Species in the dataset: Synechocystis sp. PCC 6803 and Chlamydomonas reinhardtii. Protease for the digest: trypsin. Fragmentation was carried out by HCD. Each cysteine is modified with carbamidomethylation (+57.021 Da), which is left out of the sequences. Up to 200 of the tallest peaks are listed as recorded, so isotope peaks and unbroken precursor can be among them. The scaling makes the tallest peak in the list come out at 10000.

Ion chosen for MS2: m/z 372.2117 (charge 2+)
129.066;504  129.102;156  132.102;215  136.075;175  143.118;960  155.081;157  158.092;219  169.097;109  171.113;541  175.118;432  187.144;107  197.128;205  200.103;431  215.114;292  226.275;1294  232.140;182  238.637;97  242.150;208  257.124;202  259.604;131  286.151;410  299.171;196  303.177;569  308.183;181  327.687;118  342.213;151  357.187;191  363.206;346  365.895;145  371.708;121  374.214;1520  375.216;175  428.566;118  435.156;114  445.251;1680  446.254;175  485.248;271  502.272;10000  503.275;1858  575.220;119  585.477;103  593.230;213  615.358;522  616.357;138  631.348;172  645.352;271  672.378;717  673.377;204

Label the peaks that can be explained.
175.118 is y1, 232.140 is y2, 303.177 is y3, 374.214 is y4, 445.251 is y5, 502.272 is y6, 615.358 is y7, 308.183 is y7++, 672.378 is y8, 129.066 is b2, 242.150 is b3, 299.171 is b4, 158.092 is y1-NH3, 215.114 is y2-NH3, 286.151 is y3-NH3, 357.187 is y4-NH3, 485.248 is y6-NH3, 363.206 is prec-H2O++, 143.118 is internal-GI-CO, 171.113 is internal-GI, 200.103 is internal-GAA, 375.216 is y4 iso1, 446.254 is y5 iso1, 503.275 is y6 iso1, 616.357 is y7 iso1, 673.377 is y8 iso1

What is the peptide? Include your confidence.
AGIGAAAGR - 99%